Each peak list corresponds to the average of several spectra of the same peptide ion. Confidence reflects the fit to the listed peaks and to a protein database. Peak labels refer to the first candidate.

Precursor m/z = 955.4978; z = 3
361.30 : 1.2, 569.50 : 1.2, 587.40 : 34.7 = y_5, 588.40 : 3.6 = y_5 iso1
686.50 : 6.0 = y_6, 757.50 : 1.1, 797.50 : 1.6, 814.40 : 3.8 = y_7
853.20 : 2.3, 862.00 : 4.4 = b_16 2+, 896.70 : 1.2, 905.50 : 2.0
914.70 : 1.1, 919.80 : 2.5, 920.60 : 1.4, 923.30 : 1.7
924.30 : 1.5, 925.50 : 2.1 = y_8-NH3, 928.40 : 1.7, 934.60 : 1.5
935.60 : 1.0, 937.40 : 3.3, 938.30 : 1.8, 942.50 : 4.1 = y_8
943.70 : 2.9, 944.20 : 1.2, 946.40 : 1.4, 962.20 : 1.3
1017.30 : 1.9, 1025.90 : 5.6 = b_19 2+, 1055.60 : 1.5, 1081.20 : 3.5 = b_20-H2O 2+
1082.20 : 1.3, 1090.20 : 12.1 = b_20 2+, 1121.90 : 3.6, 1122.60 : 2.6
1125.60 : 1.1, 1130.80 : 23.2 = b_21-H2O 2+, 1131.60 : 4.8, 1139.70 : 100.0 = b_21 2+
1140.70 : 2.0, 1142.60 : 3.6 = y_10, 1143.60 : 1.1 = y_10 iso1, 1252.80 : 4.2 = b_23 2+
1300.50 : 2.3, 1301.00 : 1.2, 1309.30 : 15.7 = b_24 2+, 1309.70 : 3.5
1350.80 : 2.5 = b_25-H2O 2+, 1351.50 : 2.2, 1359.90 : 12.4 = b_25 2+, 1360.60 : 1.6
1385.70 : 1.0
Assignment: HPIYQSLLGGGDIQNESLQQVPEITK, probability 0.99
Monoisotopic mass: 2863.4716 Da
Explained intensity: 79%
Species: Schizosaccharomyces pombe

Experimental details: Sample species: Schizosaccharomyces pombe. Tandem mass spectra were obtained by CID. MS2 resolution: low (0.5 m/z tolerance).